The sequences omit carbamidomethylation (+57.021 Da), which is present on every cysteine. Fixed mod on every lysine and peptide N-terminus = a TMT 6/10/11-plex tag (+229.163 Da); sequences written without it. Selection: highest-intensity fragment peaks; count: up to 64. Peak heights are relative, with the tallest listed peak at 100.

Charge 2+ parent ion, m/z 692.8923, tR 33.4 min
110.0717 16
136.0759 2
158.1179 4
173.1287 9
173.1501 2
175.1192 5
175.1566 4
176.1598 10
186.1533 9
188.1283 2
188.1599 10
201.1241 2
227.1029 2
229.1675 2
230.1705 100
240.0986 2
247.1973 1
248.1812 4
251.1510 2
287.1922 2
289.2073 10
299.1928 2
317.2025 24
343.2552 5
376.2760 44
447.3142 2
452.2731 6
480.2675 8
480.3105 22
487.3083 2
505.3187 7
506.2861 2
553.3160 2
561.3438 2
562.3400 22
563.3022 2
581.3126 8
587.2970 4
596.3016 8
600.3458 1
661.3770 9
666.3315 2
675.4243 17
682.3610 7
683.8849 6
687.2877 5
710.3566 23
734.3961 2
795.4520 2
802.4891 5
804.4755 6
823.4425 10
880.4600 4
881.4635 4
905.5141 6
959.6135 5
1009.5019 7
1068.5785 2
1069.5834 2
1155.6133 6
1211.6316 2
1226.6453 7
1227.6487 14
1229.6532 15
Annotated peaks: {"376.28": "y1 +K", "505.32": "y2 +E", "562.34": "y3 +G", "675.42": "y4 +L", "905.51": "y6 +TE", "1068.58": "y7 +Y", "317.20": "b1 +S", "480.27": "b2 +Y", "581.31": "b3 +T", "710.36": "b4 +E", "823.44": "b5 +L", "880.46": "b6 +G", "1009.50": "b7 +E", "487.31": "y2-H2O", "563.30": "b3-H2O", "289.21": "a1", "452.27": "a2", "553.32": "a3", "682.36": "a4", "683.88": "parent-H2O 2+", "136.08": "imm Y", "230.17": "whole tag", "881.46": "b6 isotope", "1069.58": "y7 isotope"}
Top candidate: SYTELGEK - 0.99
Formula: C56[13C]8H103N11[15N]2O20 | Share of listed intensity explained: 60% | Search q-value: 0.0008 | Source protein: Zinc finger FYVE domain-containing protein 26 (Zfyve26, Q5DU37) | Residues: 2271-2278 | Protein's organism: Mus musculus | Neutral mass: 1383.770 Da | Order not fixed by the main ion series: none

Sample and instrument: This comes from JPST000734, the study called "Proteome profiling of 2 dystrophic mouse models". In terms of species, the sample is from Mus musculus. Conditions of this sample: strain: C57BL/6 background; material: tibialis anterior muscle; health: mixed: healthy and Duchenne muscular dystrophy models; time: 80 weeks of age; multiplexed genotypes: wild type, mdx, mdx52 (3 mice each); fraction: IEF fraction 54. Proteolysis: trypsin. MS instrument: Q Exactive | fragmentation: HCD.